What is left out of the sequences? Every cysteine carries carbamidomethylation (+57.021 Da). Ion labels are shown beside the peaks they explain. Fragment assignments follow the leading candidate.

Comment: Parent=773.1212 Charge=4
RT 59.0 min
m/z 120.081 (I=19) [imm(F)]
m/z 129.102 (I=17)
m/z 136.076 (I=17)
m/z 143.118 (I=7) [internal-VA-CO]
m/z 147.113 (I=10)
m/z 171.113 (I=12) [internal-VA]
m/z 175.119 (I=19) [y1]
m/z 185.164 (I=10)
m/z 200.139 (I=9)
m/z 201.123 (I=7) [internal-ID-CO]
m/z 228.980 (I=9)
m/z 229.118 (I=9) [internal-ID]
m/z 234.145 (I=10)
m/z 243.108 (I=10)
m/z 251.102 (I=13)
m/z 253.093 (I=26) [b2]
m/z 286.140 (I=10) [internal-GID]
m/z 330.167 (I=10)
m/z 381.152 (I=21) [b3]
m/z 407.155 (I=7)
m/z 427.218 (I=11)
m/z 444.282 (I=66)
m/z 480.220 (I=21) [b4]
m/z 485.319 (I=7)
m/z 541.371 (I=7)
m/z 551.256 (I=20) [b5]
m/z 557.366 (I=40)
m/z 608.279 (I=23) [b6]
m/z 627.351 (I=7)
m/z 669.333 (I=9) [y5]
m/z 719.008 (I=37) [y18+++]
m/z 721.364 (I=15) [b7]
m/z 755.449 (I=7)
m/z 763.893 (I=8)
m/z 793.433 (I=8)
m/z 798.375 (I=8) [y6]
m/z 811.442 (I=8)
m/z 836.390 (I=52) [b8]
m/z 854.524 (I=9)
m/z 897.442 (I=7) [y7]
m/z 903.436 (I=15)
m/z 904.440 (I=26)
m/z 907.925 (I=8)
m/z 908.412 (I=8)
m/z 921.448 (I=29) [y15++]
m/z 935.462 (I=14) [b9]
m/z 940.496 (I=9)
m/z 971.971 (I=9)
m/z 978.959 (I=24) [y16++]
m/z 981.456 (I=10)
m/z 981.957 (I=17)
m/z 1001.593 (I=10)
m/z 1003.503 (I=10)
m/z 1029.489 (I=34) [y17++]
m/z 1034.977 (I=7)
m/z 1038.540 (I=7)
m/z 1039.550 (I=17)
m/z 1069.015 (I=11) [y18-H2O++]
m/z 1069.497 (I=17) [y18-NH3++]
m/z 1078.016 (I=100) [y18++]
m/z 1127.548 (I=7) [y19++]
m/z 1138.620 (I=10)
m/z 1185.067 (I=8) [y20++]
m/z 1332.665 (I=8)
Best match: DHQVAGIDVPTDGEVKRDEMVEFFAER, 0.99
Chemical formula: C133H205N37O46S
Calculated mass: 3088.4560 Da
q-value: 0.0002
Observed mass: 3088.456 Da

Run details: Conditions of this sample: organism: Metallosphaera javensis and Candidatus Micrarchaeota ARM-1; material: whole cells; treatment: co-culture with symbiont ARM-1. The enzyme used for digestion was trypsin. The spectra come from Orbitrap Exploris 480, and fragmentation was by HCD.